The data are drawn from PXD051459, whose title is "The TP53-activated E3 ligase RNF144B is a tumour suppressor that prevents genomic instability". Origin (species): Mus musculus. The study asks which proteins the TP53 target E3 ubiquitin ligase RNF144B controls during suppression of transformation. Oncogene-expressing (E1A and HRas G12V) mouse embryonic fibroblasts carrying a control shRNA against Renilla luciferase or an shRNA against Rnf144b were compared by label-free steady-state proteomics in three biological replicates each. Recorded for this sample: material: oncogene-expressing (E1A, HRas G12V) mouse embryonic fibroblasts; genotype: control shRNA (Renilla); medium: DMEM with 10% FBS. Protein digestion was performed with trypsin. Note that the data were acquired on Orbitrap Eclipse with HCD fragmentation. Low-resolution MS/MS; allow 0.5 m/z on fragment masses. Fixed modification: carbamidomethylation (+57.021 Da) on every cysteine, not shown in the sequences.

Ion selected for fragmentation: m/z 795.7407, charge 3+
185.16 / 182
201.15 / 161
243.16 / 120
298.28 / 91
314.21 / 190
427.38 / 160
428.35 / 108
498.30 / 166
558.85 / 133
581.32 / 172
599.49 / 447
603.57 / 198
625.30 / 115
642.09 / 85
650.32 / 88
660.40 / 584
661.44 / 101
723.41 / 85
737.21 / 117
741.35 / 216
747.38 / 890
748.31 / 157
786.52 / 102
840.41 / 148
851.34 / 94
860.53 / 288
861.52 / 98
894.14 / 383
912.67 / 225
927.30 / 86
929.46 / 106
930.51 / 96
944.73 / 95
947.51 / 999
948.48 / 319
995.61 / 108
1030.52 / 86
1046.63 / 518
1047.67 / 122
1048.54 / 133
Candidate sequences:
* ALLEATPDTPACVVSLSGNQSVR	99%
PTMs: only the fixed ones; Molecular formula: C100H169N29O36S; Mass error: -0.1 ppm; Matched intensity: 73%; Source protein: ATP-dependent 6-phosphofructokinase, liver type (Pfkl, P12382); Location: 323-345; Measured neutral mass: 2384.200 Da; Residues whose order the peaks leave open: A1-L2, P7-T9, P10-V13, N19-R23
Annotated peaks:
* 185.16 = b2
* 298.28 = b3
* 427.38 = b4
* 498.30 = b5
* 581.32 = b6-H2O
* 599.49 = b6
* 603.57 = y5
* 660.40 = y6
* 661.44 = y6 iso1
* 747.38 = y7
* 748.31 = y7 iso1
* 860.53 = y8
* 861.52 = y8 iso1
* 894.14 = y17²⁺
* 912.67 = b9
* 929.46 = y9-H2O
* 944.73 = y18²⁺
* 947.51 = y9
* 948.48 = y9 iso1
* 1046.63 = y10
* 1047.67 = y10 iso1